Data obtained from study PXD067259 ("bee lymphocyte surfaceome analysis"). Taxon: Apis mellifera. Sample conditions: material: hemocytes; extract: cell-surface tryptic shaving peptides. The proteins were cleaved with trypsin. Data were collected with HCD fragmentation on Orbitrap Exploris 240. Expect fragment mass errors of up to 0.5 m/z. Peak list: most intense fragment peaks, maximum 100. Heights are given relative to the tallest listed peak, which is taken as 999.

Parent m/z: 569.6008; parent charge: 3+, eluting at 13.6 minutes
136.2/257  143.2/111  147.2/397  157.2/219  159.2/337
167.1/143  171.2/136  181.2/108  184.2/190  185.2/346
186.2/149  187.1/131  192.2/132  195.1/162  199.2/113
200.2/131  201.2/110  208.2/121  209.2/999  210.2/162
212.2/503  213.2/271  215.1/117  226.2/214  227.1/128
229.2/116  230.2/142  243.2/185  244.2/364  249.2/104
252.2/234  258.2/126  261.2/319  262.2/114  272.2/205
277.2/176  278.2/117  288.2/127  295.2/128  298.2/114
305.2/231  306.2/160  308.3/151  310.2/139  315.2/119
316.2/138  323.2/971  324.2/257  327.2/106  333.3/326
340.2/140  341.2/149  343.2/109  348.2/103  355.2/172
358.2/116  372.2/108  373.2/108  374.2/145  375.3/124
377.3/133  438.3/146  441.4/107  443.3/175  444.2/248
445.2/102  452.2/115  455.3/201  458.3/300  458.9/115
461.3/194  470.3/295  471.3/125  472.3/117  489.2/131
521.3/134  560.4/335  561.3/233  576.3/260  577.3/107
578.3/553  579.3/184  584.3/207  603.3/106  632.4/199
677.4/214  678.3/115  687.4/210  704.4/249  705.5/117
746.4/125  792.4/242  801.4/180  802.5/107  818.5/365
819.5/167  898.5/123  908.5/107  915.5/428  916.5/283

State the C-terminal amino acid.
Residue: lysine (K).

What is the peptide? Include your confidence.
AHNPTGVDPNQDQWK, probability 99%

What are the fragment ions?
147.2 (y1+) | 333.3 (y2+) | 461.3 (y3+) | 576.3 (y4+) | 704.4 (y5+) | 818.5 (y6+) | 915.5 (y7+) | 458.3 (y7++) | 209.2 (b2+) | 323.2 (b3+) | 521.3 (b5+) | 261.2 (b5++) | 578.3 (b6+) | 677.4 (b7+) | 792.4 (b8+) | 315.2 (y2-H2O+) | 316.2 (y2-NH3+) | 443.3 (y3-H2O+) | 801.4 (y6-NH3+) | 305.2 (b3-H2O+) | 560.4 (b6-H2O+) | 295.2 (a3+) | 159.2 (imm. W) | 577.3 (y4+ M+1) | 579.3 (b6+ M+1) | 678.3 (b7+ M+1) | 705.5 (y5+ M+1) | 802.5 (y6-NH3+ M+1) | 819.5 (y6+ M+1) | 916.5 (y7+ M+1)

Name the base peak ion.
That's b2+ at m/z 209.2, in other words the first 2 residues (AH), charge 1+.

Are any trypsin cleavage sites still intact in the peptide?
It has none.